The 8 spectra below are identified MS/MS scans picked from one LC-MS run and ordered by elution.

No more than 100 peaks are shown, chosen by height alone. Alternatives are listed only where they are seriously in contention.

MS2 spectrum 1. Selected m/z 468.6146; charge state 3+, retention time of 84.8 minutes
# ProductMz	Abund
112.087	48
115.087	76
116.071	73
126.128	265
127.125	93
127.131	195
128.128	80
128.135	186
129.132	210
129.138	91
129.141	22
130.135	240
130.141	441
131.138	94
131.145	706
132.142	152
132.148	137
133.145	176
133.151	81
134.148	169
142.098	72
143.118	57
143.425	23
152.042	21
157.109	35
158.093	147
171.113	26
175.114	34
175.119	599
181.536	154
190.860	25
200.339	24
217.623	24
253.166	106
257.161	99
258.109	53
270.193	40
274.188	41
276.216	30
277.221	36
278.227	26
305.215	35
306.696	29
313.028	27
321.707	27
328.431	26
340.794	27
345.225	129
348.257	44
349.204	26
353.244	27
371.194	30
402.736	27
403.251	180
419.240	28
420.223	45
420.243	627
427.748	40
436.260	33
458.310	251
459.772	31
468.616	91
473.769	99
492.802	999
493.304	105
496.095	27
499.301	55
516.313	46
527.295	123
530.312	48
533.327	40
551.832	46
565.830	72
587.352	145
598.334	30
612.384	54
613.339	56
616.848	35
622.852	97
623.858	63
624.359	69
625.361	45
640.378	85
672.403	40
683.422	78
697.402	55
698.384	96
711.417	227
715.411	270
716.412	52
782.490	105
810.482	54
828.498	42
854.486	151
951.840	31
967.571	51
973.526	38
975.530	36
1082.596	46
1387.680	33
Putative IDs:
1. (+304.21)-DLRQELAVR | 0.99
Mass error: +0.2 ppm
Explained peaks: [(492.802, "y8^2"), (131.145, "tag reporter"), (420.243, "b1"), (175.119, "y1"), (130.141, "tag reporter"), (715.411, "y6"), (126.128, "tag reporter"), (458.310, "y4"), (130.135, "tag reporter"), (129.132, "tag reporter"), (127.131, "tag reporter"), (128.135, "tag reporter"), (133.145, "tag reporter"), (134.148, "tag reporter"), (132.142, "tag reporter"), (854.486, "y7-NH3"), (158.093, "y1-NH3"), (587.352, "y5"), (132.148, "tag reporter"), (345.225, "y3"), (527.295, "int. LRQE"), (493.304, "y8^2 iso1"), (257.161, "y2-NH3"), (473.769, "b5^2"), (698.384, "y6-NH3"), (131.138, "tag reporter"), (127.125, "tag reporter"), (129.138, "tag reporter"), (468.616, "p^3"), (133.151, "tag reporter"), (128.128, "tag reporter"), (565.830, "b7^2"), (143.118, "int. AV-CO"), (697.402, "y6-H2O"), (258.109, "int. QE"), (716.412, "y6 iso1"), (967.571, "y8-NH3"), (530.312, "b6^2"), (112.087, "immonium R-NH3"), (274.188, "y2"), (270.193, "int. LR"), (533.327, "b2"), (672.403, "b3-NH3"), (427.748, "y7-NH3^2"), (157.109, "y1-H2O"), (305.215, "whole tag"), (436.260, "y7^2"), (371.194, "int. QEL"), (171.113, "int. AV"), (349.204, "y6-H2O^2"), (129.141, "tag reporter")]

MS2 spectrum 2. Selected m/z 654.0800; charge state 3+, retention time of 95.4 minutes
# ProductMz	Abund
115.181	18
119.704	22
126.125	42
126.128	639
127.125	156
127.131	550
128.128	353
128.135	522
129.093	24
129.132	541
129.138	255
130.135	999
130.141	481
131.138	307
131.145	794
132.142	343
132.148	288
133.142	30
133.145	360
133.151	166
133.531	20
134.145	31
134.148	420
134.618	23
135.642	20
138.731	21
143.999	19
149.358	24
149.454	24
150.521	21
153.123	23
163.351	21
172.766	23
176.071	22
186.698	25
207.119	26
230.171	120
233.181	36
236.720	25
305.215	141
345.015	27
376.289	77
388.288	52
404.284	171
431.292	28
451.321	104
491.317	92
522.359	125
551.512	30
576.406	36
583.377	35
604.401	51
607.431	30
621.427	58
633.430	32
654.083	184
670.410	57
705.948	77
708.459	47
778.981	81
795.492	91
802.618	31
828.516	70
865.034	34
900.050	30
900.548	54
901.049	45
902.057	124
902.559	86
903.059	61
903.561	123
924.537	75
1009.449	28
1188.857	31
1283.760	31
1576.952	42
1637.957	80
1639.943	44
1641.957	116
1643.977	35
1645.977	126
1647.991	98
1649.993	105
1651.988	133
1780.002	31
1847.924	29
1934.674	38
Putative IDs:
1. (+304.21)-VSIK(+304.21)ESSVAK(+304.21) | 0.99
Mass error: -0.2 ppm
Explained peaks: [(130.135, "tag reporter"), (131.145, "tag reporter"), (126.128, "tag reporter"), (127.131, "tag reporter"), (129.132, "tag reporter"), (128.135, "tag reporter"), (130.141, "tag reporter"), (134.148, "tag reporter"), (133.145, "tag reporter"), (128.128, "tag reporter"), (132.142, "tag reporter"), (131.138, "tag reporter"), (132.148, "tag reporter"), (129.138, "tag reporter"), (654.083, "p^3"), (404.284, "b1"), (133.151, "tag reporter"), (127.125, "tag reporter"), (305.215, "whole tag"), (522.359, "y2"), (451.321, "y1"), (491.317, "b2"), (795.492, "y5"), (778.981, "y9^2"), (376.289, "a1"), (924.537, "y6"), (621.427, "y3"), (670.410, "b7^2"), (604.401, "b3"), (708.459, "y4"), (126.125, "tag reporter"), (576.406, "a3"), (583.377, "b5^2"), (633.430, "int. SIK(+304.21)"), (134.145, "tag reporter"), (133.142, "tag reporter")]

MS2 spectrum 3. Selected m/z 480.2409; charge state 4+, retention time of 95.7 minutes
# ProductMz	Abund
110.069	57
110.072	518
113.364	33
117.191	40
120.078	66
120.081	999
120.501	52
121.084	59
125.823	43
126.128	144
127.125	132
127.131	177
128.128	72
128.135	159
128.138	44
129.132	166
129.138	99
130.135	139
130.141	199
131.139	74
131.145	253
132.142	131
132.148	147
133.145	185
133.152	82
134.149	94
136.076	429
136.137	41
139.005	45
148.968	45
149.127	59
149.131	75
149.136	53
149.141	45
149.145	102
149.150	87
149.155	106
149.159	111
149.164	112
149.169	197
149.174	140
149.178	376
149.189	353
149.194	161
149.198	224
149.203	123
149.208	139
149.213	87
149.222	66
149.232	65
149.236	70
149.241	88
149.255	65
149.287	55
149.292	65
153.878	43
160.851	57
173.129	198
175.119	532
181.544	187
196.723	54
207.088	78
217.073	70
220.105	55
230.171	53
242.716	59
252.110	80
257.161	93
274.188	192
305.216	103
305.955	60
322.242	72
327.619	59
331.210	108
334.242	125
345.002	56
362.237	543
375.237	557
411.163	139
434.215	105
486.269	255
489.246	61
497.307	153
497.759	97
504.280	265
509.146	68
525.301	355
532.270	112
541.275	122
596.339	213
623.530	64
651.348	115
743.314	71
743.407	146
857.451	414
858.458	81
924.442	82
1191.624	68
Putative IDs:
1. (+304.21)-GYAFNHSADFETVR | 0.99
Mass error: +0.2 ppm
Explained peaks: [(120.081, "immonium F"), (375.237, "y3"), (362.237, "b1"), (175.119, "y1"), (110.072, "immonium H"), (136.076, "immonium Y"), (857.451, "b5"), (525.301, "b2"), (504.280, "y4"), (486.269, "y4-H2O"), (131.145, "tag reporter"), (596.339, "b3"), (130.141, "tag reporter"), (274.188, "y2"), (133.145, "tag reporter"), (127.131, "tag reporter"), (129.132, "tag reporter"), (128.135, "tag reporter"), (497.307, "a2"), (132.148, "tag reporter"), (743.407, "b4"), (126.128, "tag reporter"), (411.163, "int. HSAD"), (130.135, "tag reporter"), (127.125, "tag reporter"), (132.142, "tag reporter"), (334.242, "a1"), (541.275, "b7^2"), (651.348, "y5"), (532.270, "b7-H2O^2"), (305.216, "whole tag"), (129.138, "tag reporter"), (497.759, "b6^2"), (134.149, "tag reporter"), (257.161, "y2-NH3"), (924.442, "y8"), (133.152, "tag reporter"), (858.458, "b5 iso1"), (252.110, "int. NH"), (131.139, "tag reporter"), (128.128, "tag reporter"), (489.246, "b6-NH3^2"), (121.084, "immonium F iso1"), (128.138, "tag reporter")]

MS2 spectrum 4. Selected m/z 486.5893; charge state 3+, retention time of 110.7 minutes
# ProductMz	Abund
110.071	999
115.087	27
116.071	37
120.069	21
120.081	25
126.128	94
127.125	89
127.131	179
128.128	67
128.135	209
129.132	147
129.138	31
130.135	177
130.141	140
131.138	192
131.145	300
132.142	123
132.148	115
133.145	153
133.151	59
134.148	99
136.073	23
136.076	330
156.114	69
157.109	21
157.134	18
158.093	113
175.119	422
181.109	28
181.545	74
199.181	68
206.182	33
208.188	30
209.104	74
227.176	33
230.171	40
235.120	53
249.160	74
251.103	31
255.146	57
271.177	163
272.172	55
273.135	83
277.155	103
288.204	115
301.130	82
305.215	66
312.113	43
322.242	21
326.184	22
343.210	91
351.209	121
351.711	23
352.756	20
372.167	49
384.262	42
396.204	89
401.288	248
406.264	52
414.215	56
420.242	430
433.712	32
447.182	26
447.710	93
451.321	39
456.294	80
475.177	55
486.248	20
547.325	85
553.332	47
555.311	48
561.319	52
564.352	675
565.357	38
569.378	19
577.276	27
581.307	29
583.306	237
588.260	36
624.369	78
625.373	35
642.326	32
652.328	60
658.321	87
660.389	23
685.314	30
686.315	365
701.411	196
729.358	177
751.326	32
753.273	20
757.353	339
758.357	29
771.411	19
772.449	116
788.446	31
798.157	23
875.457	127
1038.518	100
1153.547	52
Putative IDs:
1. (+304.21)-DYCAHYLIR | 0.99
Mass error: +0.2 ppm
Explained peaks: [(110.071, "immonium H"), (564.352, "y4"), (420.242, "b1"), (175.119, "y1"), (686.315, "b3"), (757.353, "b4"), (136.076, "immonium Y"), (131.145, "tag reporter"), (401.288, "y3"), (583.306, "b2"), (128.135, "tag reporter"), (701.411, "y5"), (131.138, "tag reporter"), (127.131, "tag reporter"), (729.358, "a4"), (130.135, "tag reporter"), (271.177, "y2-NH3"), (133.145, "tag reporter"), (129.132, "tag reporter"), (130.141, "tag reporter"), (875.457, "y7"), (132.142, "tag reporter"), (351.209, "y5^2"), (772.449, "y6"), (132.148, "tag reporter"), (288.204, "y2"), (158.093, "y1-NH3"), (277.155, "int. YL"), (1038.518, "y8"), (134.148, "tag reporter"), (126.128, "tag reporter"), (447.710, "b5^2"), (127.125, "tag reporter"), (658.321, "a3"), (547.325, "y4-NH3"), (273.135, "int. HY-CO"), (301.130, "int. HY"), (209.104, "int. AH"), (249.160, "int. YL-CO"), (199.181, "int. LI-CO"), (128.128, "tag reporter"), (305.215, "whole tag"), (133.151, "tag reporter"), (414.215, "int. HYL"), (475.177, "int. YCAH"), (372.167, "int. AHY"), (555.311, "a2"), (312.113, "int. CAH"), (384.262, "y3-NH3"), (565.357, "y4 iso1"), (227.176, "int. LI"), (642.326, "b8^2"), (129.138, "tag reporter"), (758.357, "b4 iso1"), (181.109, "int. AH-CO"), (351.711, "y5^2 iso1"), (157.109, "y1-H2O")]

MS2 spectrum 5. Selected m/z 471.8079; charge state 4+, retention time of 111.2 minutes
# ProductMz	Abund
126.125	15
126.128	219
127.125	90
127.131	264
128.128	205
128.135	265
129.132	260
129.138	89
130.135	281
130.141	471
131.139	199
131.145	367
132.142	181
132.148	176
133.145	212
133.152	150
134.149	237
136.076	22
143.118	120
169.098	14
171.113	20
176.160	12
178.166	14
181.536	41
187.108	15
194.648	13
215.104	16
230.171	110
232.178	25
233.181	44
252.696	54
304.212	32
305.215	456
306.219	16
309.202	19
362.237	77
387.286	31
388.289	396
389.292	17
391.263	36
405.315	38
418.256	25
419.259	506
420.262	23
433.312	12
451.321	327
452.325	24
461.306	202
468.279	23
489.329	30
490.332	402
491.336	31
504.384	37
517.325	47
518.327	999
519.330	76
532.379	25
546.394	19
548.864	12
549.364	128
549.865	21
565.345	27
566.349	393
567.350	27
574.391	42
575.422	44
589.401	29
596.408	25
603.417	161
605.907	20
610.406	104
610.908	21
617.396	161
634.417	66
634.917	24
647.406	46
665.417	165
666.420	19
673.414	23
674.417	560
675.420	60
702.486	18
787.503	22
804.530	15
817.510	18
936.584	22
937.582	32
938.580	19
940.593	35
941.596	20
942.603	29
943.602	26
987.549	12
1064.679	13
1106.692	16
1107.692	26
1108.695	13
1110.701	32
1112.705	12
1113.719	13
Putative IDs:
1. (+304.21)-GGVVGIK(+304.21)VDK(+304.21) | 0.99
Mass error: -0.0 ppm
Explained peaks: [(518.327, "b3"), (674.417, "b5"), (419.259, "b2"), (130.141, "tag reporter"), (305.215, "whole tag"), (490.332, "a3"), (566.349, "y2"), (131.145, "tag reporter"), (451.321, "y1"), (130.135, "tag reporter"), (128.135, "tag reporter"), (127.131, "tag reporter"), (129.132, "tag reporter"), (134.149, "tag reporter"), (126.128, "tag reporter"), (133.145, "tag reporter"), (128.128, "tag reporter"), (131.139, "tag reporter"), (132.142, "tag reporter"), (132.148, "tag reporter"), (665.417, "y3"), (603.417, "int. GIK(+304.21)"), (617.396, "b4"), (133.152, "tag reporter"), (549.364, "y4^2"), (143.118, "int. GI-CO"), (610.406, "b7^2"), (127.125, "tag reporter"), (129.138, "tag reporter"), (362.237, "b1"), (519.330, "b3 iso1"), (634.417, "y6^2"), (675.420, "b5 iso1"), (647.406, "y3-H2O"), (504.384, "int. K(+304.21)V-CO"), (391.263, "a2"), (491.336, "a3 iso1"), (489.329, "y8^3"), (589.401, "a4"), (567.350, "y2 iso1"), (532.379, "int. K(+304.21)V"), (634.917, "y6^2 iso1"), (452.325, "y1 iso1"), (420.262, "b2 iso1"), (787.503, "b6"), (610.908, "b7^2 iso1"), (549.865, "y4^2 iso1"), (605.907, "y5^2"), (171.113, "int. GI"), (666.420, "y3 iso1"), (546.394, "int. IK(+304.21)"), (702.486, "int. VGIK(+304.21)"), (215.104, "int. VD"), (306.219, "whole tag iso1"), (126.125, "tag reporter"), (187.108, "int. VD-CO"), (433.312, "y1-H2O")]

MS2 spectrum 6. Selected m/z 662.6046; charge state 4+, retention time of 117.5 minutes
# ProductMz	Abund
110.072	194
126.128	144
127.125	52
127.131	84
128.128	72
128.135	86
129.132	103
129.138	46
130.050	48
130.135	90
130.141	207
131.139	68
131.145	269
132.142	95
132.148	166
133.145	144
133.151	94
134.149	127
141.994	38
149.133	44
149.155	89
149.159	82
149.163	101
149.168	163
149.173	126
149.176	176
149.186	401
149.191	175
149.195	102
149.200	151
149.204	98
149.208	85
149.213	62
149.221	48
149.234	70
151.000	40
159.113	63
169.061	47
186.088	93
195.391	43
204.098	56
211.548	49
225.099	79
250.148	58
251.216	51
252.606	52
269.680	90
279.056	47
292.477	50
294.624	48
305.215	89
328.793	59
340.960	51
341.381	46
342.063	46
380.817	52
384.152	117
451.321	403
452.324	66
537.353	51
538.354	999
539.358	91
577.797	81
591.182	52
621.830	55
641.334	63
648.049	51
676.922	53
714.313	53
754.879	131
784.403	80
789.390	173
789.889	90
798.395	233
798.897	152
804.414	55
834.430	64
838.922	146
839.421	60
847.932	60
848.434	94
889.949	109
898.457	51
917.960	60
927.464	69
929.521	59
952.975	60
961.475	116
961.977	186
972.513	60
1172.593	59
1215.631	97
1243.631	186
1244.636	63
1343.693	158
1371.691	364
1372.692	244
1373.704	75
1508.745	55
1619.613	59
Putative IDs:
1. (+42.01)-SGQSLTDRITAAQHSVTGSAVSK(+304.21) | 0.90
Mass error: -0.2 ppm
Explained peaks: [(538.354, "y2"), (451.321, "y1"), (1371.691, "b13"), (131.145, "tag reporter"), (1372.692, "b13 iso1"), (798.395, "b15^2"), (130.141, "tag reporter"), (110.072, "immonium H"), (961.977, "b19-H2O^2 iso1"), (1243.631, "b12"), (789.390, "b15-H2O^2"), (132.148, "tag reporter"), (1343.693, "a13"), (798.897, "b15^2 iso1"), (838.922, "b16-H2O^2"), (126.128, "tag reporter"), (133.145, "tag reporter"), (754.879, "b14^2"), (134.149, "tag reporter"), (384.152, "b4-H2O"), (961.475, "b19-H2O^2"), (129.132, "tag reporter"), (1215.631, "a12"), (132.142, "tag reporter"), (133.151, "tag reporter"), (848.434, "b16^2 iso1"), (186.088, "int. GQ"), (539.358, "y2 iso1"), (269.680, "y2^2"), (789.889, "b15-H2O^2 iso1"), (130.135, "tag reporter"), (305.215, "whole tag"), (128.135, "tag reporter"), (127.131, "tag reporter"), (577.797, "b11-H2O^2"), (225.099, "int. HS"), (1373.704, "b13 iso2"), (128.128, "tag reporter"), (131.139, "tag reporter"), (452.324, "y1 iso1"), (1244.636, "b12 iso1"), (847.932, "b16^2"), (917.960, "b18-H2O^2"), (839.421, "b16-H2O^2 iso1"), (1172.593, "b11"), (1508.745, "b14"), (127.125, "tag reporter"), (898.457, "b17^2"), (169.061, "b2-H2O"), (129.138, "tag reporter")]

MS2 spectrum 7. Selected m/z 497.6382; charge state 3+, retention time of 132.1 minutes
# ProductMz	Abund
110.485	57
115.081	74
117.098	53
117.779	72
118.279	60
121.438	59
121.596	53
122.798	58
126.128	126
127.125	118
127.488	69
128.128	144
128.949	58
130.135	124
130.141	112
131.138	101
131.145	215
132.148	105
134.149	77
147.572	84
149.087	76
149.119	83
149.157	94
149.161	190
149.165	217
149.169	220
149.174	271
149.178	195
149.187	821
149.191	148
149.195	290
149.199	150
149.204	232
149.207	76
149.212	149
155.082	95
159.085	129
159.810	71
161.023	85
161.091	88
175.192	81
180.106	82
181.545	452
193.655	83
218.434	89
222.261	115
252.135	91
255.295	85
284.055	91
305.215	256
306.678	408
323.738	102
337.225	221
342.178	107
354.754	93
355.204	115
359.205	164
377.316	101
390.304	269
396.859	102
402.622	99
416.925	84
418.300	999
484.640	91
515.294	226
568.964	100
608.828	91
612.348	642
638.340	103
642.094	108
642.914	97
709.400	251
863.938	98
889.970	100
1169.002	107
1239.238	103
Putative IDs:
1. (+304.21)-IPPGIPPGVPSR | 0.90
Mass error: -0.9 ppm
Explained peaks: [(418.300, "b1"), (612.348, "y6"), (306.678, "y6^2"), (390.304, "a1"), (305.215, "whole tag"), (709.400, "y7"), (515.294, "y5"), (131.145, "tag reporter"), (359.205, "y3"), (128.128, "tag reporter"), (126.128, "tag reporter"), (130.135, "tag reporter"), (127.125, "tag reporter"), (355.204, "y7^2"), (130.141, "tag reporter"), (342.178, "y3-NH3"), (132.148, "tag reporter"), (131.138, "tag reporter"), (252.135, "int. PPG"), (180.106, "y3^2"), (134.149, "tag reporter")]

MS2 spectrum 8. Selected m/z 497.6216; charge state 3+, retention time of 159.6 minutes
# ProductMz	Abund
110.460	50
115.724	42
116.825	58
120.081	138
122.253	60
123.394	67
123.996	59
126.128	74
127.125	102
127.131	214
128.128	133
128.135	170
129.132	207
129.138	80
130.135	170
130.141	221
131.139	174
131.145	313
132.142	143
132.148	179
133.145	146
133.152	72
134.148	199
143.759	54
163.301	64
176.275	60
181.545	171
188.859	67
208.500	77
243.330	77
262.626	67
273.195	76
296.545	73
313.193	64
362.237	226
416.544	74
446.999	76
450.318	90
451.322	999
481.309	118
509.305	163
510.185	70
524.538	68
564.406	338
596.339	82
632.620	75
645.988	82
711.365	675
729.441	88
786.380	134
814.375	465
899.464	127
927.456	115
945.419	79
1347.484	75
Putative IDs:
1. (+304.21)-GFSDCLLK(+304.21) | 0.99
Mass error: -2.0 ppm
Explained peaks: [(451.322, "y1"), (711.365, "b4"), (814.375, "b5"), (564.406, "y2"), (131.145, "tag reporter"), (362.237, "b1"), (130.141, "tag reporter"), (127.131, "tag reporter"), (129.132, "tag reporter"), (134.148, "tag reporter"), (132.148, "tag reporter"), (131.139, "tag reporter"), (128.135, "tag reporter"), (130.135, "tag reporter"), (509.305, "b2"), (133.145, "tag reporter"), (132.142, "tag reporter"), (120.081, "immonium F"), (786.380, "a5"), (128.128, "tag reporter"), (899.464, "a6"), (481.309, "a2"), (927.456, "b6"), (127.125, "tag reporter"), (596.339, "b3"), (129.138, "tag reporter"), (126.128, "tag reporter"), (133.152, "tag reporter")]

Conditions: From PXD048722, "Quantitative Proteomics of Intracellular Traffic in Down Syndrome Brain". Source organism: Mus musculus. Sample details: strain: Ts65Dn x B6C3F1 offspring; material: cerebral cortex synaptic fraction; extract: Triton-insoluble synaptic fraction. Digested with trypsin. Data were collected on Orbitrap Fusion.